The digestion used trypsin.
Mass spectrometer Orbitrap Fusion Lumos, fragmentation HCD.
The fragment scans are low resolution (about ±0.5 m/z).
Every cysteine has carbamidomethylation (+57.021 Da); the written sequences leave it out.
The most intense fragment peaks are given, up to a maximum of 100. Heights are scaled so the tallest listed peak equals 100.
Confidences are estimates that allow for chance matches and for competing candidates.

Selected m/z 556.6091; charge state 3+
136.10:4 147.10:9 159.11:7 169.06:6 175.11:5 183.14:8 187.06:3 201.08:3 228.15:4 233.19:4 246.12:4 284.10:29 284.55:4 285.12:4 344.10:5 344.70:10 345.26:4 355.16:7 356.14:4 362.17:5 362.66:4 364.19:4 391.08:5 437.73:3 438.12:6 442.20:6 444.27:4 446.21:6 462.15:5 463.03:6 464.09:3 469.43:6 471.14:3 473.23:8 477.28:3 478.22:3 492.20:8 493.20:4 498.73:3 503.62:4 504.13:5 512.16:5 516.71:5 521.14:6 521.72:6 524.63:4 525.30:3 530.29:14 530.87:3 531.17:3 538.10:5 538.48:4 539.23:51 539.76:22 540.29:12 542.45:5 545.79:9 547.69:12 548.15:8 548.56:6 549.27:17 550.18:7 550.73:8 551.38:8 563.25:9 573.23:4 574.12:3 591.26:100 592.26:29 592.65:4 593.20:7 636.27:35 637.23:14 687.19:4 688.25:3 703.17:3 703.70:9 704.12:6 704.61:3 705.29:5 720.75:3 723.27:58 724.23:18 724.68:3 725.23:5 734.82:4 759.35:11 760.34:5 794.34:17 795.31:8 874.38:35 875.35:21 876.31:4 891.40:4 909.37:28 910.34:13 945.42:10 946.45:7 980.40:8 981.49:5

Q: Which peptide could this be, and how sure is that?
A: KYEAVPADASSSSEVK (99%)

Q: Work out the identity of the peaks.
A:
  147.10 y1+
  246.12 y2+
  462.15 y4+
  549.27 y5+
  636.27 y6+
  723.27 y7+
  794.34 y8+
  909.37 y9+
  980.40 y10+
  539.23 y11++
  492.20 b4+
  591.26 b5+
  344.70 b6++
  759.35 b7+
  874.38 b8+
  945.42 b9+
  473.23 b9++
  516.71 b10++
  228.15 y2-H2O+
  530.29 y11-H2O++
  573.23 b5-H2O+
  551.38 b11-H2O++
  563.25 a5+
  550.73 precursor-H2O+++
  136.10 Y immonium
  550.18 y5+ isotope
  592.26 b5+ isotope
  637.23 y6+ isotope
  724.23 y7+ isotope
  760.34 b7+ isotope
  795.31 y8+ isotope
  875.35 b8+ isotope
  910.34 y9+ isotope
  946.45 b9+ isotope
  981.49 y10+ isotope

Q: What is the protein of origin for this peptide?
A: Developmental pluripotency-associated protein 4 (Dppa4, Q8CCG4), residues 205 to 220.

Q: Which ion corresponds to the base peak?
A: m/z 591.26 is b5+: the first 5 residues (KYEAV), charge 1+.

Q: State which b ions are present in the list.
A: b4, b5, b6, b7, b8, b9 and b10.